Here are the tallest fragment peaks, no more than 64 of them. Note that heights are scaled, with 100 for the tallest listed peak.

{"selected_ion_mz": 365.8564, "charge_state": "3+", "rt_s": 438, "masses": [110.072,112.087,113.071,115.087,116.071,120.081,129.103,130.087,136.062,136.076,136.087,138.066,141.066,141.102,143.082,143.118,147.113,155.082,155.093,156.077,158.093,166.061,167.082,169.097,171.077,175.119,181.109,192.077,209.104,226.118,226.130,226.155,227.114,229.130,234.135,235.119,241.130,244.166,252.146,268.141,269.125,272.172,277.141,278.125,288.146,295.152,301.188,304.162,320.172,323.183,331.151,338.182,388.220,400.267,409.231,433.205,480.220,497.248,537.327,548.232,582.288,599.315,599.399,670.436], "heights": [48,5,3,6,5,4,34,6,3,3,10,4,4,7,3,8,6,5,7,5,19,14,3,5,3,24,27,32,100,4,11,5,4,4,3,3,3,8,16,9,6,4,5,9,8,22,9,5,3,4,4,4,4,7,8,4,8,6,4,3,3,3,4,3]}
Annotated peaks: y1 = 147.113, y2 = 244.166, y3 = 301.188, y4 = 388.220, y6 = 599.315, b4 = 497.248, y1-H2O = 129.103, y1-NH3 = 130.087, y2-H2O = 226.155, y6-NH3 = 582.288, b2-NH3 = 268.141, b4-NH3 = 480.220, imm R-NH3 = 112.087
Best match: QRPDPNSGPK
ID confidence: 90%
Next best: none
Mods: none
Molecular formula: C45H74N16O16
Intensity explained: 17%
Taxon: Mus musculus
Observed mass: 1094.547 Da

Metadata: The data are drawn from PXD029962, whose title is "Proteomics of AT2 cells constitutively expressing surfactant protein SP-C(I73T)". Sample: Mus musculus. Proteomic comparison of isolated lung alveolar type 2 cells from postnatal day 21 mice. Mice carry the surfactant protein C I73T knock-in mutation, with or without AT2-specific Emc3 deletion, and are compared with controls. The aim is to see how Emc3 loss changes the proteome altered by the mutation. Conditions of this sample: strain: C57BL/6J; material: isolated lung alveolar type 2 cells; genotype: Sftpc I73T knock-in (I73T/CreERT). Proteolysis was carried out with trypsin. Setup: Q Exactive HF, HCD.